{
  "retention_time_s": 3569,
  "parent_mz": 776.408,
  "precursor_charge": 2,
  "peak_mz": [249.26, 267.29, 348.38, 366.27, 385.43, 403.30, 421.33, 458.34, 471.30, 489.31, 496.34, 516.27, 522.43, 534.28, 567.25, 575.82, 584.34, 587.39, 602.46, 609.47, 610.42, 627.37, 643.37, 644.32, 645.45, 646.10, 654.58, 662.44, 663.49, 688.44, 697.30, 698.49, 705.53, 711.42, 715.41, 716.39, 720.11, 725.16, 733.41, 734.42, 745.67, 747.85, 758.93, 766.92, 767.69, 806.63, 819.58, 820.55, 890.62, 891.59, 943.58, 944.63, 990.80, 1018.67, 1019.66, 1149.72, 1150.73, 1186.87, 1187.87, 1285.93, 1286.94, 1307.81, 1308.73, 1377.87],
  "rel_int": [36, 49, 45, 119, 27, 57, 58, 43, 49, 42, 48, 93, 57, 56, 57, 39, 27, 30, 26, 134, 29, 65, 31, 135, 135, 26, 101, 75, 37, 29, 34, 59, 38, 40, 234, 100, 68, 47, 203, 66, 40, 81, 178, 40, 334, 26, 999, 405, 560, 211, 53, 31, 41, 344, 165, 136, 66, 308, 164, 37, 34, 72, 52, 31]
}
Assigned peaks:
421.33,y3
522.43,y4
609.47,y5
819.58,y7
890.62,y8
1018.67,y9
1149.72,y10
1307.81,y12
654.58,y12²⁺
720.11,y13²⁺
534.28,b5
662.44,b6
733.41,b7
943.58,b9
1377.87,b13
385.43,b4-H2O
516.27,b5-H2O
644.32,b6-H2O
715.41,b7-H2O
767.69,precursor-H2O²⁺
610.42,y5+i
663.49,b6+i
734.42,b7+i
820.55,y7+i
891.59,y8+i
944.63,b9+i
1019.66,y9+i
1150.73,y10+i
1308.73,y12+i
Best match: LMGTMQAPISTFVR
Match probability: 99%
Formula: C68H114N18O19S2; Theoretical neutral mass: 1550.7949 Da; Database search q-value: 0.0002; Measured neutral mass: 1550.801 Da

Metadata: The sample comes from Acidithiobacillus caldus. Sample details: strain: DSM 8584; genome: GCF_000175575.2; setting: axenic continuous culture, 38 °C; medium: Mackintosh basal salt medium with 5 mM potassium tetrathionate, pH 2.0. Protein cleavage by trypsin. Instrument used: LTQ Orbitrap Elite. Fragmentation used: CID. MS2 resolution: low (0.5 m/z tolerance).